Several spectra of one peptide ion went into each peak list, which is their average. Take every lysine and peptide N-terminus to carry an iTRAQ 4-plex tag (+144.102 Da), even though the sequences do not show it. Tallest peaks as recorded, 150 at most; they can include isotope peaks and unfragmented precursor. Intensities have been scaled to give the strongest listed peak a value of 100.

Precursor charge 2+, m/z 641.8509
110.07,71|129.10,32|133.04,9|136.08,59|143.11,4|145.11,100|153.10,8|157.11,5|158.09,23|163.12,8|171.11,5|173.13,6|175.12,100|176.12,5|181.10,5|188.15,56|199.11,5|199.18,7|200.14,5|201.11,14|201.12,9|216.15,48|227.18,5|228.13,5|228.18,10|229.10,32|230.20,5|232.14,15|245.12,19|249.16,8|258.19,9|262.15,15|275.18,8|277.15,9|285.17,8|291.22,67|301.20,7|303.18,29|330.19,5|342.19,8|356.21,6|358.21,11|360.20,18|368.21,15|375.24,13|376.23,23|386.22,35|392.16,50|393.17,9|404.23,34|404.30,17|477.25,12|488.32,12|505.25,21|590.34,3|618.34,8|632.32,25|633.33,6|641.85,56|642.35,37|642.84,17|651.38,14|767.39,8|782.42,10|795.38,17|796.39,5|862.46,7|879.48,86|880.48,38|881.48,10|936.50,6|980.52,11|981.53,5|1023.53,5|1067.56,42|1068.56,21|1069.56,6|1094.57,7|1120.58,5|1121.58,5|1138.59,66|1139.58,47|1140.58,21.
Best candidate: ASTPMYILSR
P(correct): 0.99
Modifications: only the fixed ones | Cleavages seen: 9 of 9 | Order taken from the database: none
Annotated peaks: 136.08: imm(Y); 145.11: tag ion; 157.11: y1-H2O+; 158.09: y1-NH3+; 171.11: TP-CO internal; 173.13: LS-CO internal; 175.12: y1+; 176.12: y1+ M+1; 181.10: TP-H2O internal; 188.15: a1+; 199.11: TP internal; 199.18: IL-CO internal; 201.11: PM-CO internal; 201.12: LS internal; 216.15: b1+; 227.18: IL internal; 229.10: PM internal; 245.12: y2-NH3+; 249.16: YI-CO internal; 262.15: y2+; 275.18: a2+; 277.15: YI internal; 285.17: b2-H2O+; 303.18: b2+; 358.21: y3-NH3+; 375.24: y3+; 376.23: a3+; 386.22: b3-H2O+; 392.16: PMY internal; 393.17: PMY internal M+1; 404.23: b3+; 488.32: y4+; 505.25: PMYI internal; 618.34: PMYIL internal; 632.32: b5+; 633.33: b5+ M+1; 641.85: precursor++; 642.35: precursor++ M+1; 642.84: precursor++ M+2; 651.38: y5+; 767.39: a6+; 782.42: y6+; 795.38: b6+; 796.39: b6+ M+1; 862.46: y7-NH3+; 879.48: y7+; 880.48: y7+ M+1; 881.48: y7+ M+2; 980.52: y8+; 981.53: y8+ M+1; 1067.56: y9+; 1068.56: y9+ M+1; 1069.56: y9+ M+2

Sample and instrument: organism=Plasmodium falciparum. Frag. method: HCD.